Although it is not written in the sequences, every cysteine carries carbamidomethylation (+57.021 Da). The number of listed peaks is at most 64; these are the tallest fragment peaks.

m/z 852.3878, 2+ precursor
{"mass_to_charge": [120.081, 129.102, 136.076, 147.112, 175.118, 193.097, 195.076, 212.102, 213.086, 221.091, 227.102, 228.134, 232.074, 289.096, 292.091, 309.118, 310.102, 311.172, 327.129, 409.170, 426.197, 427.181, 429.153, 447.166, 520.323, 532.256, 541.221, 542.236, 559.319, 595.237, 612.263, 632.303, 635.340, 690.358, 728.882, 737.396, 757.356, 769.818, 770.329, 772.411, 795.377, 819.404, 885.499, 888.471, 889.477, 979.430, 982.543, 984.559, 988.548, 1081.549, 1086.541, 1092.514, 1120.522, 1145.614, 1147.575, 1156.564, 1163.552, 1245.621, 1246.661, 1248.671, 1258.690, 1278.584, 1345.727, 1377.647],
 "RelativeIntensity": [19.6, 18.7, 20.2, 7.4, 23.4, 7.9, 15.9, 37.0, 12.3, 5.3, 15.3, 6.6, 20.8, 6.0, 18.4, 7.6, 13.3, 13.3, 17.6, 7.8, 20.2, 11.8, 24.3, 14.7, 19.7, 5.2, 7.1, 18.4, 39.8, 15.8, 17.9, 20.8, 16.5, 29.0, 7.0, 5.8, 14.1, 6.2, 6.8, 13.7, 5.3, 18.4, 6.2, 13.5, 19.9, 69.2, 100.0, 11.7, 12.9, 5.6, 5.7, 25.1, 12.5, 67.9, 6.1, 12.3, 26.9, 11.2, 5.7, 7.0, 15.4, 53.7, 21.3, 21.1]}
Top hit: NPDVDAICEMPSLSR (almost certain, 99%)
Formula: C69H114N20O26S2 | Theoretical neutral mass: 1702.7655 Da | Explained intensity: 42% | Bond coverage: 10 of 14 | Protein's organism: Homo sapiens | Neutral mass: 1702.761 Da | Residues whose order the peaks leave open: N1-P2, P11-S14
Peak identities: 175.118 (y1) | 195.076 (b2-NH3) | 212.102 (b2) | 213.086 (internal-PD) | 309.118 (b3-H2O) | 310.102 (b3-NH3) | 327.129 (b3) | 409.170 (b4-NH3) | 426.197 (b4) | 427.181 (internal-PDVD) | 541.221 (b5) | 559.319 (y5) | 595.237 (b6-NH3) | 612.263 (b6) | 690.358 (y6) | 819.404 (y7) | 979.430 (y8) | 1092.514 (y9) | 1163.552 (y10) | 1278.584 (y11) | 1377.647 (y12)

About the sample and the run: The sample was prepared from Homo sapiens. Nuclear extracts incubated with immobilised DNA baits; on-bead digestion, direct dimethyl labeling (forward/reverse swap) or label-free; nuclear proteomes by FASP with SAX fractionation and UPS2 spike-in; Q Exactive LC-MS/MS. Conditions of this sample: strain: K562; treatment: none (nuclear proteome); extract: nuclear extract, FASP digest; method: label-free, SAX fractionation; fraction: SAX pH 8. The protease here was trypsin. Peptides were fragmented with HCD.